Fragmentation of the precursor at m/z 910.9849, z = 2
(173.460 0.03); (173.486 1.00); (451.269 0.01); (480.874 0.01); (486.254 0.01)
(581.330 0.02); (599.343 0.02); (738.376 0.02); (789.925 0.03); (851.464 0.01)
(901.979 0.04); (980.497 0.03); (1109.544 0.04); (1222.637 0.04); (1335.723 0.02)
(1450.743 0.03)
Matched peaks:
451.269,y3 +YIR
738.376,y6 +TAD
851.464,y7 +I
980.497,y8 +E
1109.544,y9 +E
1222.637,y10 +I
1335.723,y11 +I
1450.743,y12 +D
789.925,y13++ +K
486.254,b4
599.343,b5 +I
581.330,b5-H2O
901.979,prec-H2O++
Putative peptide: EIKDIIEEITADYIR (prob. 0.99)
Mods: none; Formula: C81H133N19O28; Calculated mass: 1819.9567 Da; Error: -0.8 ppm; Share of listed intensity explained: 22%; Backbone bonds with an ion: 9 of 14; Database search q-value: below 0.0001; Residues whose order the peaks leave open: E1-I2, T10-D12, Y13-R15

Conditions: Species sampled: Sus scrofa. Conditions of this sample: material: vocal fold; treatment: decellularized. Proteins were subjected to digestion with trypsin. Data were collected on Orbitrap Fusion.